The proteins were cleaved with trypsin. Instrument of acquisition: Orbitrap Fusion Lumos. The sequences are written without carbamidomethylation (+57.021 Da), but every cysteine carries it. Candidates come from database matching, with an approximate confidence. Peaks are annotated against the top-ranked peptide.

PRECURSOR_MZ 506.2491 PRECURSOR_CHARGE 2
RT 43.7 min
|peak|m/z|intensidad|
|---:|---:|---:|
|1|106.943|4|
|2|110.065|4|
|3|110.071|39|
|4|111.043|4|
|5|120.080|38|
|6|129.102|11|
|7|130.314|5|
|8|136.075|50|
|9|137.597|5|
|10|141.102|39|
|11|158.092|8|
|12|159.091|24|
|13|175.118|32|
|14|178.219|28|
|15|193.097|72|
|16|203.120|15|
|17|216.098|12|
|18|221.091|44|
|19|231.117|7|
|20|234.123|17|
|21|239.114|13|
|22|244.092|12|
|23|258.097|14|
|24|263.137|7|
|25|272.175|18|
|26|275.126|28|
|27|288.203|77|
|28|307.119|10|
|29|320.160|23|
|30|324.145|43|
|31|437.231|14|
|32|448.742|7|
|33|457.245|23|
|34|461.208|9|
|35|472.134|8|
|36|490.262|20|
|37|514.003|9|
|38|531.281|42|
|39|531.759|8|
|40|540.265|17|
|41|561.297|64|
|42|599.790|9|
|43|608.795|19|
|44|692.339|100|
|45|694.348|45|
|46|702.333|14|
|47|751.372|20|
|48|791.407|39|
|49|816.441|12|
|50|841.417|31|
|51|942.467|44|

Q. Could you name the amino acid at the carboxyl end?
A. R, arginine.

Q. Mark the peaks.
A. y1 = 175.118, y2 = 288.203, y4 = 490.262, y5 = 561.297, y6 = 692.339, y7 = 791.407, b2 = 221.091, b3 = 320.160, y1-NH3 = 158.092, a2 = 193.097, internal VM-CO = 203.120, internal VM = 231.117, internal YV = 263.137, Y immonium = 136.075

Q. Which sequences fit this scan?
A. GYVMASDLR - 0.99

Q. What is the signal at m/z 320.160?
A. m/z 320.160 is assigned as b3, that is, the first 3 residues (GYV), charge 1+.